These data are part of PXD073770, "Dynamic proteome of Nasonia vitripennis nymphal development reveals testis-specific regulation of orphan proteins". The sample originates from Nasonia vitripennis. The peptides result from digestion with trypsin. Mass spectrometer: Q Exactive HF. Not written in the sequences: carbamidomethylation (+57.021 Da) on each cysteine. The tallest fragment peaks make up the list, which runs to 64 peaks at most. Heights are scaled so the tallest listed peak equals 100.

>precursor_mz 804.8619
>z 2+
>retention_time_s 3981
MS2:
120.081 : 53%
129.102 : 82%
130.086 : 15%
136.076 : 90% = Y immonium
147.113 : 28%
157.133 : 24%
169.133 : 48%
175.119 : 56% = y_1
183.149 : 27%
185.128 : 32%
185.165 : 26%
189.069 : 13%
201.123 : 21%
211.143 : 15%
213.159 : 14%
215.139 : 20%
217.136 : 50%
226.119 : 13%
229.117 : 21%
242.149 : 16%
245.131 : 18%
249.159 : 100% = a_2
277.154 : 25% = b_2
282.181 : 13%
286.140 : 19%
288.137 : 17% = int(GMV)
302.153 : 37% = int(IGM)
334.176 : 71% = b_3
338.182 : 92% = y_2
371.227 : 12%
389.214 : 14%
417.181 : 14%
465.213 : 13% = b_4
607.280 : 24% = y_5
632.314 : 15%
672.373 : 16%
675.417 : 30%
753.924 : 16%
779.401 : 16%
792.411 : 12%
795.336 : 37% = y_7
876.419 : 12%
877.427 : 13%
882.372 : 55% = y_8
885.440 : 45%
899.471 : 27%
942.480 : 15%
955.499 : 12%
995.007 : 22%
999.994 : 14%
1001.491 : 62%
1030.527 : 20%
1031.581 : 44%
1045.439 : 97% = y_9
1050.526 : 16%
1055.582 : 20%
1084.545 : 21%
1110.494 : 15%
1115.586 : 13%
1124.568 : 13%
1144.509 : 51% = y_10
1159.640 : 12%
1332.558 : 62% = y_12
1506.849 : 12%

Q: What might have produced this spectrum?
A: YIGMVYSGMGPDYR
Confidence: 0.99
Competing matches: -

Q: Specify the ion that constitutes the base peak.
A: The peak at m/z 249.159 is a_2: the first 2 residues (YI), charge 1+, minus CO.